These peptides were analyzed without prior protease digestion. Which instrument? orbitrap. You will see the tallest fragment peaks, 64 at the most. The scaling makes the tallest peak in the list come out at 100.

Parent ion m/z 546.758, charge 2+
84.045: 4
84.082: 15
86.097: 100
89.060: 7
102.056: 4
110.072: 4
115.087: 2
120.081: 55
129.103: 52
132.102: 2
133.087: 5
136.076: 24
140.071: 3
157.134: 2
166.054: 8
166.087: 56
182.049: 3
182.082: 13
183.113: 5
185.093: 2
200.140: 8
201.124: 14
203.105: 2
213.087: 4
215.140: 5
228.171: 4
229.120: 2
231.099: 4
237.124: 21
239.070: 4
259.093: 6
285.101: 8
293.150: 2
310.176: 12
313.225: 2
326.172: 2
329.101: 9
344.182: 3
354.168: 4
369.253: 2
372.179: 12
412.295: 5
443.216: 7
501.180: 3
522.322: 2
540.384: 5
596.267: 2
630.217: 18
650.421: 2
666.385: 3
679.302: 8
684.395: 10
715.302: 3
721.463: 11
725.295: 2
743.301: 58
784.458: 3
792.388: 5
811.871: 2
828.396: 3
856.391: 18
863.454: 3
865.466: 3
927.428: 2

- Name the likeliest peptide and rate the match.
  #1 M(ox)HSEELLAF - 99%

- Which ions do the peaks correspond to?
  84.045 [Imm-E-H2O], 86.097 [Imm-L/I], 102.056 [Imm-E], 110.072 [Imm-H], 120.081 [Imm-F], 166.087 [y1], 231.099 [int EE-CO], 237.124 [y2], 259.093 [int EE], 285.101 [b2], 354.168 [int EEL-H2O], 372.179 [int EEL], 501.180 [b4], 630.217 [b5], 679.302 [b6-CH4SO], 725.295 [b6-H2O], 743.301 [b6], 792.388 [b7-CH4SO], 828.396 [a7], 856.391 [b7], 927.428 [b8]

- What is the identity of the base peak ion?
  The ion Imm-L/I accounts for m/z 86.097: the immonium ion of leucine or isoleucine.

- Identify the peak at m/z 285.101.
  The identity of the m/z 285.101 peak is b2: the first 2 residues (MH), charge 1+.

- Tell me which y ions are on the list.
  y1 and y2.

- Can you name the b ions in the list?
  b2, b4, b5, b6, b7 and b8.